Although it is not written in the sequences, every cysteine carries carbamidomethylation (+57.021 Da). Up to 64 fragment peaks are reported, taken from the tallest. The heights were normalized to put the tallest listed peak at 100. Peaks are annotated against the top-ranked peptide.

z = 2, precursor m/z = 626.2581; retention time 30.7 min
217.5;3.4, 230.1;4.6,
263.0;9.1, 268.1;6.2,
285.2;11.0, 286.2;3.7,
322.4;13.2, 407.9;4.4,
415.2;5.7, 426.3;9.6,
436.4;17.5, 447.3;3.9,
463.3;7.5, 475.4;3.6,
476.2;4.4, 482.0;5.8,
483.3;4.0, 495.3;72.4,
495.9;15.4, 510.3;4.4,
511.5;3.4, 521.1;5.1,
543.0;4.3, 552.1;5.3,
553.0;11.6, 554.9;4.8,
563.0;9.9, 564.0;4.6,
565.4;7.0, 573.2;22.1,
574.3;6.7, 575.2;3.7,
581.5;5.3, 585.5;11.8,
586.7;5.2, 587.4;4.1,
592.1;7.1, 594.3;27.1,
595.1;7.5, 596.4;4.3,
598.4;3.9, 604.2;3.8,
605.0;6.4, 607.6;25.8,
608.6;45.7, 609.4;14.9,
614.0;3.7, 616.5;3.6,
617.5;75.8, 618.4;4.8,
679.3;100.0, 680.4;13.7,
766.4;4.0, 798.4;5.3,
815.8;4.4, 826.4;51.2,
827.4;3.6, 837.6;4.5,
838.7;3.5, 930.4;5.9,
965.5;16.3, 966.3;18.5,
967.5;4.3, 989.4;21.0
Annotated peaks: 436.4: y3+ +NFR; 679.3: y6+ +GGE; 826.4: y7+ +M[Oxidation]; 989.4: y8+ +Y; 495.3: y8++; 553.0: y9++ +D; 263.0: b2+ +FD; 426.3: b3+ +Y; 573.2: b4+ +M[Oxidation]; 930.4: b8+; 604.2: y5-H2O+; 617.5: parent-H2O++; 574.3: b4+ M+1; 680.4: y6+ M+1; 827.4: y7+ M+1
Possible peptides:
  FDYM[Oxidation]GGENFR [near certain]
Elemental formula: C55H74N14O18S | Theoretical neutral mass: 1250.5026 Da | Explained intensity: 52% | Bonds covered: 6 of 9 | Measured neutral mass: 1250.502 Da

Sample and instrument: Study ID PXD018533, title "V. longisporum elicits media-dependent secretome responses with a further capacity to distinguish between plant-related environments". The sample was sourced from Verticillium longisporum. Sample conditions: strain: Vl43; material: culture supernatant (exoproteome); medium: simulated xylem medium; time: 4 days in test medium after 4 days pre-culture. enzyme=trypsin. Spectra from LTQ Orbitrap Velos, fragmentation method CID. Expect fragment mass errors of up to 0.5 m/z.